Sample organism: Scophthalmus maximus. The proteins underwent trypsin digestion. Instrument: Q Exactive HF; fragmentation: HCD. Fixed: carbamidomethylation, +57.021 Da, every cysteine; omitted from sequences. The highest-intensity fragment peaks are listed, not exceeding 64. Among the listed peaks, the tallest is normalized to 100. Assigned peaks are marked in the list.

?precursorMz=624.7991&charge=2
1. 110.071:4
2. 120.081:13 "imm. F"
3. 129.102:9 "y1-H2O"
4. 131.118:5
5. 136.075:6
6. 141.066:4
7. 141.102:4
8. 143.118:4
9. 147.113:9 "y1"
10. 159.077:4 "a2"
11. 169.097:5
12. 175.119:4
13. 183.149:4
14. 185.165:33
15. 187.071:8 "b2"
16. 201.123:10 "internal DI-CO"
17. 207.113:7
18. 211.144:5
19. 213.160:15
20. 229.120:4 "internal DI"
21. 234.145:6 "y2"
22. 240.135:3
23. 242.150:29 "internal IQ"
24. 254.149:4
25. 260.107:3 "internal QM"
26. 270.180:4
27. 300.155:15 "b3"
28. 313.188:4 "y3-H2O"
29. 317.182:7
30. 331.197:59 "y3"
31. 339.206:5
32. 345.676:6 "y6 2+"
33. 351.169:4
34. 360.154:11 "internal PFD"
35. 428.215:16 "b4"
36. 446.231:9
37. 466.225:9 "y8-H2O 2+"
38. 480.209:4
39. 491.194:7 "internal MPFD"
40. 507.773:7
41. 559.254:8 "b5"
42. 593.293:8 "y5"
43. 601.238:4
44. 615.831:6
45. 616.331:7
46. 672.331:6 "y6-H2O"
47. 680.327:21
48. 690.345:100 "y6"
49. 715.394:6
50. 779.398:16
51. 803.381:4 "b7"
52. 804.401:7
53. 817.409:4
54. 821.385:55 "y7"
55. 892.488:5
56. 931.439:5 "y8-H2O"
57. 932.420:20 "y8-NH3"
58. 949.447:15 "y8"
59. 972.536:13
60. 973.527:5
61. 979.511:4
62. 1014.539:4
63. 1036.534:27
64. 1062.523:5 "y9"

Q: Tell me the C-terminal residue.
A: Lysine, written K.

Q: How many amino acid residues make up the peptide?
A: 11 amino acid residues.

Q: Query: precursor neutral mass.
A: From (m/z − 1.00728) × 2 we get 1247.584 Da.

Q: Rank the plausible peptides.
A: ADIQMPFDPSK
Est. probability: 99%
Probably co-isolated: VLGSLVSLEM[+15.9949]GK (2+, m/z 624.85): 213.160 -> b2, 270.180 -> b3, 351.169 -> y3, 480.209 -> y4, 680.327 -> y6, 779.398 -> y7, 979.511 -> y9, 1036.534 -> y10